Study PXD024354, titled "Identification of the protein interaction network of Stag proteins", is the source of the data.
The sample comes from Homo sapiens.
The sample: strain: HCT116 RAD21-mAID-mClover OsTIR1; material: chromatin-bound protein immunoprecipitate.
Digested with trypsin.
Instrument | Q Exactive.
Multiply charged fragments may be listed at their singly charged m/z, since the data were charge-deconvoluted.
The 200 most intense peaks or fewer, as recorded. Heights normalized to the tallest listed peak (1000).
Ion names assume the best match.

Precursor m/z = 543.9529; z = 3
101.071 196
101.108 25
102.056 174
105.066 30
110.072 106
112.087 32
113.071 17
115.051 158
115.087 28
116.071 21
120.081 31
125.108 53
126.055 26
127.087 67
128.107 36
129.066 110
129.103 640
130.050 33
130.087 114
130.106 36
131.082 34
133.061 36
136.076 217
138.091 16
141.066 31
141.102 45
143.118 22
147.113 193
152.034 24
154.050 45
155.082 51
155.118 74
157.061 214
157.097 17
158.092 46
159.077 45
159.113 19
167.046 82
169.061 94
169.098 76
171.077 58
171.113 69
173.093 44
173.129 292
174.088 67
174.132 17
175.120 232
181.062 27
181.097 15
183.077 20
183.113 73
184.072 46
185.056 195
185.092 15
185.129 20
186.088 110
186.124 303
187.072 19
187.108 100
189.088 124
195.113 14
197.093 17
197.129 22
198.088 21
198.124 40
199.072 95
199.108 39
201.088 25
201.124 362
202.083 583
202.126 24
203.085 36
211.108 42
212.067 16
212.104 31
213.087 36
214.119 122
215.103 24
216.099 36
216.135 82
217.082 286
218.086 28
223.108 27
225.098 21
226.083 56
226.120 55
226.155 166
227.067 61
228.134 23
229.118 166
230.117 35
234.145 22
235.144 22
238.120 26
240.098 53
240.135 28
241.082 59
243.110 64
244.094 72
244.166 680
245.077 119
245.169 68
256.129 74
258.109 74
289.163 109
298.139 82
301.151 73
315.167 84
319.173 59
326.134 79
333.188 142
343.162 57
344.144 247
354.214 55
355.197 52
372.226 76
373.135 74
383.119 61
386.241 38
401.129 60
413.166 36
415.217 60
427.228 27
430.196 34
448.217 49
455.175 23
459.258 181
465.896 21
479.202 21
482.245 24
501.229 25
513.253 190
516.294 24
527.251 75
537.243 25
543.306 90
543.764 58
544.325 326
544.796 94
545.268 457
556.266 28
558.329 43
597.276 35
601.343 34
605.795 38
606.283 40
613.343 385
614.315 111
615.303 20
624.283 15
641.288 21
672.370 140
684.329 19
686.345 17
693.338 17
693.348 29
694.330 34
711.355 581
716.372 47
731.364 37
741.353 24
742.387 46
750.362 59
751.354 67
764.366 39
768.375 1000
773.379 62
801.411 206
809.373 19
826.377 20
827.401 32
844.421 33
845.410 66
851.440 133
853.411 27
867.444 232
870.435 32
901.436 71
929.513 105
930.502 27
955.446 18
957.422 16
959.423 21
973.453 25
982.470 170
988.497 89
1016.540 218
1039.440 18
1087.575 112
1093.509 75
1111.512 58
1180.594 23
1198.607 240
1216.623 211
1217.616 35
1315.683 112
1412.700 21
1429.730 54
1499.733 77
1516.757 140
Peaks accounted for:
| m/z | ion |
|---|---|
| 147.113 | y1 +K |
| 244.166 | y2 +P |
| 372.226 | y3 +Q |
| 459.258 | y4 +S |
| 558.329 | y5 +V |
| 672.370 | y6 +N |
| 801.411 | y7 +E |
| 929.513 | y8 +K |
| 1016.540 | y9 +S |
| 1087.575 | y10 +A |
| 1216.623 | y11 +E |
| 1315.683 | y12 +V |
| 1429.730 | y13 +N |
| 1516.757 | y14 +S |
| 201.124 | b2 +LS |
| 315.167 | b3 +N |
| 614.315 | b6 +VEA |
| 129.103 | y1-H2O |
| 130.087 | y1-NH3 |
| 226.155 | y2-H2O |
| 354.214 | y3-H2O |
| 355.197 | y3-NH3 |
| 1198.607 | y11-H2O |
| 1412.700 | y13-NH3 |
| 1499.733 | y14-NH3 |
| 183.113 | b2-H2O |
| 298.139 | b3-NH3 |
| 173.129 | a2 |
| 301.151 | int SNV |
| 343.162 | int NVE |
| 430.196 | int SNVE |
| 101.071 | Q immonium |
| 101.108 | K immonium |
| 102.056 | E immonium |
| 130.106 | y1-H2O iso1 |
| 174.132 | a2 iso1 |
| 202.126 | b2 iso1 |
| 245.169 | y2 iso1 |
| 1217.616 | y11 iso1 |
Leading candidate: LSNVEASKENVSQPK, probability 99%
Theoretical neutral mass: 1628.8370 Da
Explained intensity: 31%
Taxon: Homo sapiens
Stretches of unproven order: none